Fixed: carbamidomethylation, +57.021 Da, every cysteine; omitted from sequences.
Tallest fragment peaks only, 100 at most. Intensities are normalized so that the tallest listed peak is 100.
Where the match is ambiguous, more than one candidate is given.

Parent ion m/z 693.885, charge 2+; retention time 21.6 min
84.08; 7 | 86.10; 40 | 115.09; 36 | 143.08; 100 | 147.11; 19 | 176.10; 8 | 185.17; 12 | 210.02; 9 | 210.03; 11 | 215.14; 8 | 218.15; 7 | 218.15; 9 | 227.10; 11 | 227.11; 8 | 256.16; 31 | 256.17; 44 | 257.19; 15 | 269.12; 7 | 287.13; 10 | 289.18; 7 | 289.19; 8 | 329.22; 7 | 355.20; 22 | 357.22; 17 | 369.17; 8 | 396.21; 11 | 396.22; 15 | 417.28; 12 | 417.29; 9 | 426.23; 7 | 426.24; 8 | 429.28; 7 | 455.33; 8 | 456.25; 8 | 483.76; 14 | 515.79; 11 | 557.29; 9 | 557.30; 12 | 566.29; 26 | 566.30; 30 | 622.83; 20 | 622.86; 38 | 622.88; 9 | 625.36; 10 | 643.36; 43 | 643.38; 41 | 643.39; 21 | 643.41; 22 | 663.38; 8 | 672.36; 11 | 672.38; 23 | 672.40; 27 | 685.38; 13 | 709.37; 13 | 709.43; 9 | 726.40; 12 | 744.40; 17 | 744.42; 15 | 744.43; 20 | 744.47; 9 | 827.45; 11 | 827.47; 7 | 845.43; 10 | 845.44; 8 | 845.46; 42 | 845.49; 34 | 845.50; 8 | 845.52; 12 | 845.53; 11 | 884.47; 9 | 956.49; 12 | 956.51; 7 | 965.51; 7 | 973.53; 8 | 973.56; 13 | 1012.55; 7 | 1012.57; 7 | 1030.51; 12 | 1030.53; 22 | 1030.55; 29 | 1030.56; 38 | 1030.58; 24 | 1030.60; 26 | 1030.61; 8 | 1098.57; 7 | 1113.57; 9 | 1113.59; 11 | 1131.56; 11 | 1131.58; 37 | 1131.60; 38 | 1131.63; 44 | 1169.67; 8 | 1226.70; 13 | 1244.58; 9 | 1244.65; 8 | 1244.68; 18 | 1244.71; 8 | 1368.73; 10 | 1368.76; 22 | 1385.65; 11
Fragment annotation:
y1+ +K: 147.11
y2+ +A: 218.15
y3+ +A: 289.19
y4+ +K: 417.28
y6+ +PE: 643.38
y7+ +T: 744.43
y8+ +T: 845.46
y9+ +Q: 973.53
y10+ +G: 1030.55
y10++: 515.79
y11+ +T: 1131.60
y11++: 566.30
y12+ +L: 1244.68
y12++: 622.86
b1+ +(carb)-V: 143.08
b2+ +L: 256.17
b3+ +T: 357.22
b7+: 744.40
b10+ +PEK: 1098.57
y6-H2O+: 625.36
y8-H2O+: 827.47
y9-NH3+: 956.51
y10-H2O+: 1012.55
y11-H2O+: 1113.59
y11-H2O++: 557.30
b4-H2O+: 396.22
a1+: 115.09
a3+: 329.22
p-NH3++: 685.38
int PEK: 355.20
int TPEK: 456.25
Imm-K-NH3: 84.08
Imm-L/I: 86.10
Rank 1: (carb)-VLTGQTTPEKAAK
Confidence: probable
Chemical formula: C59H103N17O21
Explained intensity: 43%
Backbone bonds with an ion: 11 of 12
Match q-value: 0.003
Precursor neutral mass: 1385.755 Da

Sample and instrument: In terms of species, the sample is from Streptomyces globisporus. Conditions of this sample: strain: M1 (rhizosphere isolate); material: mycelium (intracellular proteins); time: 3 days; extract: tryptic/Lys-C peptides of TCA-precipitated protein. Protease: trypsin. Acquired on TripleTOF 5600.